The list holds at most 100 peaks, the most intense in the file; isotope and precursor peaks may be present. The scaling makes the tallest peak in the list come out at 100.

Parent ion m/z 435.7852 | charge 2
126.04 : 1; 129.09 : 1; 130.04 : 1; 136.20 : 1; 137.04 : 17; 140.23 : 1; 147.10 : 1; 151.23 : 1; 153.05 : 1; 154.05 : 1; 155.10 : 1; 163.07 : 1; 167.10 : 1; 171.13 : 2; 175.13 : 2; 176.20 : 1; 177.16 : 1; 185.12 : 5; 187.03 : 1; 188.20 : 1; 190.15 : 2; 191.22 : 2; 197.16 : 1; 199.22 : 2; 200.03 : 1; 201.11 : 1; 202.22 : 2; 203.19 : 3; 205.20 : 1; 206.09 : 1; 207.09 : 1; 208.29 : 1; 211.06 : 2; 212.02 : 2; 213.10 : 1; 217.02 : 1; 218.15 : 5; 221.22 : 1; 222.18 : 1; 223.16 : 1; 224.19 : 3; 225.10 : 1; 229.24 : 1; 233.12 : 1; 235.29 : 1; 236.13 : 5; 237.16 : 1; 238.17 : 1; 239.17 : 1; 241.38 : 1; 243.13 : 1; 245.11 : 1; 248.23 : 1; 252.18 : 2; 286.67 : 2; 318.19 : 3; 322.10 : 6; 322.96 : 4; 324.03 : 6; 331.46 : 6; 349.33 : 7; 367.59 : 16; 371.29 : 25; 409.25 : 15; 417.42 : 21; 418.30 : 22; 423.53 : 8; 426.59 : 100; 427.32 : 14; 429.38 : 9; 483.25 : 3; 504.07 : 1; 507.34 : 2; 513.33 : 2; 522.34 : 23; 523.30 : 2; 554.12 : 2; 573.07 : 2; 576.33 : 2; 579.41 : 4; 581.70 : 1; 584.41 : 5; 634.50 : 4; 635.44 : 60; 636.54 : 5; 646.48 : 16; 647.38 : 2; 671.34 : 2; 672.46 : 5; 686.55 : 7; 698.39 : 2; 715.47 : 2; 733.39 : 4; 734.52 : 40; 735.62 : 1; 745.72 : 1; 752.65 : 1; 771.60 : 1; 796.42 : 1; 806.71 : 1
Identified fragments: 185.12 y(1) +R[Label:13C(6)15N(4)], 322.10 y(2) +H, 409.25 y(3) +S, 522.34 y(4) +I, 635.44 y(5) +I, 318.19 y(5)^2, 734.52 y(6) +V, 367.59 y(6)^2, 236.13 b(2) +K[Label:13C(6)15N(2)]V, 349.33 b(3) +I, 686.55 b(6) +ISH, 218.15 b(2)-H2O, 426.59 precursor-H2O^2, 523.30 y(4) M+1, 636.54 y(5) M+1, 735.62 y(6) M+1
Possible sequences:
1) K[Label:13C(6)15N(2)]VIISHR[Label:13C(6)15N(4)] (prob. 99%)
Modifications: a heavy SILAC label on K1 and a heavy SILAC label on R7 | Elemental formula: C26[13C]12H69N7[15N]6O9 | Error: -0.9 ppm | Explained intensity: 55% | Bonds covered: 6 of 6 | Protein: Uncharacterized protein (NWMN_1187, A0A0H3KCG1) | Location: 353-359 | Neutral mass: 869.556 Da

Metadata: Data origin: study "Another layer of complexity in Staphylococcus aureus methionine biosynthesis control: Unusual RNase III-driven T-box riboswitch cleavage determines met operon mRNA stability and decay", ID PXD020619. The sample comes from Staphylococcus aureus subsp. aureus str. Newman. Recorded for this sample: strain: Newman; material: cells; medium: chemically defined medium without methionine; treatment: methionine addition after methionine deprivation; dose: 10 mM methionine. Proteins were proteolysed with trypsin. Fragment masses are of low resolution, good to about 0.5 m/z.